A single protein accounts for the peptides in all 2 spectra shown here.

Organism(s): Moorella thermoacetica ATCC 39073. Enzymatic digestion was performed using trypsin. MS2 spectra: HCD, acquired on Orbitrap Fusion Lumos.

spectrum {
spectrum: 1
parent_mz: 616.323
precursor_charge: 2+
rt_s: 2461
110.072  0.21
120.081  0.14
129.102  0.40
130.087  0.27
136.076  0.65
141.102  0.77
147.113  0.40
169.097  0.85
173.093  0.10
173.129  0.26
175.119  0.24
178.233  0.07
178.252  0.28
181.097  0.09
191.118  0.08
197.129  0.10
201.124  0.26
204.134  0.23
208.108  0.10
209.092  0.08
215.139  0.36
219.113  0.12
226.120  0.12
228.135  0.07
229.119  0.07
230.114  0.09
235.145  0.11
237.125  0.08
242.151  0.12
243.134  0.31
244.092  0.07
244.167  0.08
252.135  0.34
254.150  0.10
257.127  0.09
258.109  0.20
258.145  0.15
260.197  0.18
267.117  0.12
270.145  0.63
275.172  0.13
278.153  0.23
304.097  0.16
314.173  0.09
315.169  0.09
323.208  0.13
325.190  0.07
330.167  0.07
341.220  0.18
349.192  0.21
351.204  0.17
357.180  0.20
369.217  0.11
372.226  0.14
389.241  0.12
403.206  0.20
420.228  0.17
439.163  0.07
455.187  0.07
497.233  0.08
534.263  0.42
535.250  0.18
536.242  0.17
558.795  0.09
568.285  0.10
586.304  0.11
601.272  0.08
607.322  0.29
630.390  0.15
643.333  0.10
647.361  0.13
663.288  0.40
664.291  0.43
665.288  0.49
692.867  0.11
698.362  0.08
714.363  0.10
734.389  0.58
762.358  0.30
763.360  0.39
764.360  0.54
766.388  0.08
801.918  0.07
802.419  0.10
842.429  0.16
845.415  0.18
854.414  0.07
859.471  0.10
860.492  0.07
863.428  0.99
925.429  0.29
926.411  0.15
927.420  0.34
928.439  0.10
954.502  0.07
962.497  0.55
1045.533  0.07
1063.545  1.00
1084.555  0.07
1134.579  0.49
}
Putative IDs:
- PATVESINAAMK, probability 0.99
Peaks accounted for: {"y1": 147.113, "y2": 278.153, "y3": 349.192, "y4": 420.228, "y5": 534.263, "y6": 647.361, "y7": 734.389, "y8": 863.428, "y9": 962.497, "y10": 1063.545, "y11": 1134.579, "b2": 169.097, "b3": 270.145, "b4": 369.217, "b7": 698.362, "b10": 954.502, "y1-H2O": 129.102, "y1-NH3": 130.087, "y4-NH3": 403.206, "y8-H2O": 845.415, "y10-H2O": 1045.533, "y11-H2O²⁺": 558.795, "b3-H2O": 252.135, "b4-H2O": 351.204, "a2": 141.102, "a3": 242.151, "a4": 341.220, "precursor-H2O²⁺": 607.322, "int AT": 173.093, "int TV-CO": 173.129, "int TV": 201.124, "int IN": 228.135, "int VE": 229.119, "int NAA": 257.127, "int TVE": 330.167}

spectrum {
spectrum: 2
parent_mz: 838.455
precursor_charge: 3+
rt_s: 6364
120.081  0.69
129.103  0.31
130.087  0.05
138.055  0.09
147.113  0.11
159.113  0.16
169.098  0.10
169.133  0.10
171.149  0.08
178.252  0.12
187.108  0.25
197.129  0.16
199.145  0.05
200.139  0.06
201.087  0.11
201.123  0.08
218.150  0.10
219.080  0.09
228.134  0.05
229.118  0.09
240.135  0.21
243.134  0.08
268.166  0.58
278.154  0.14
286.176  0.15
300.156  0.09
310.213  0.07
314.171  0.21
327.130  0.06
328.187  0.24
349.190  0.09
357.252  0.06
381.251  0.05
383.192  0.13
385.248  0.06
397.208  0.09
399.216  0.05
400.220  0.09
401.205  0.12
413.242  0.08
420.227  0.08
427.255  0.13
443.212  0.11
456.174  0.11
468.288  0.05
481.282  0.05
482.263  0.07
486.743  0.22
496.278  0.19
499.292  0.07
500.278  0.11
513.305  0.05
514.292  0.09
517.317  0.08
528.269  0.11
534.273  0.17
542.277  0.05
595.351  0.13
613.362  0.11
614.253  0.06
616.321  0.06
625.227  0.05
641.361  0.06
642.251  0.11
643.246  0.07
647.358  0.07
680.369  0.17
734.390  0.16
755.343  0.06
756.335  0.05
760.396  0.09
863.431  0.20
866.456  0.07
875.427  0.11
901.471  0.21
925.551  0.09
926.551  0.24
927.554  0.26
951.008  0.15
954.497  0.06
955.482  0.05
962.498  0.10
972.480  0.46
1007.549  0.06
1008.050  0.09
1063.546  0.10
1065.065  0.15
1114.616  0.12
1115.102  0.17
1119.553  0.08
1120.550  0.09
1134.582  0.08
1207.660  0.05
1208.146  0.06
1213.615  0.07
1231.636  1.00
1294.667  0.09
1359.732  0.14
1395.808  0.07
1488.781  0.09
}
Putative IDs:
- VSVVDLVAELEKPATVESINAAMK, probability 0.99
Peaks accounted for: {"y1": 147.113, "y2": 278.154, "y3": 349.190, "y4": 420.227, "y5": 534.273, "y6": 647.358, "y7": 734.390, "y8": 863.431, "y9": 962.498, "y10": 1063.546, "y11": 1134.582, "y12": 1231.636, "y12²⁺": 616.321, "y13": 1359.732, "y13²⁺": 680.369, "y14": 1488.781, "y17²⁺": 901.471, "y18²⁺": 951.008, "y19²⁺": 1007.549, "y20²⁺": 1065.065, "y23²⁺": 1207.660, "b2": 187.108, "b3": 286.176, "b4": 385.248, "b5": 500.278, "b6": 613.362, "y1-H2O": 129.103, "y1-NH3": 130.087, "y12-H2O": 1213.615, "b2-H2O": 169.098, "b3-H2O": 268.166, "b5-H2O": 482.263, "b6-H2O": 595.351, "a2": 159.113, "a4": 357.252, "int VV-CO": 171.149, "int VV": 199.145, "int IN-CO": 200.139, "int AE": 201.087, "int TV": 201.123, "int IN": 228.134, "int DL": 229.118, "int EL": 243.134, "int VAE": 300.156, "int VVD": 314.171, "int VDL": 328.187, "int SVVD": 401.205, "int LVAE": 413.242, "int VVDL": 427.255, "int AELE": 443.212, "y19²⁺ 13C": 1008.050}

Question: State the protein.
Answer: Glyceraldehyde-3-phosphate dehydrogenase (Moth_0262, Q2RLU2).

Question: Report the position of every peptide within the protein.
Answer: VSVVDLVAELEKPATVESINAAMK (239-262), PATVESINAAMK (251-262).

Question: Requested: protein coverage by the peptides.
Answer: The peptides include 24 of the 335 residues of the protein (7%).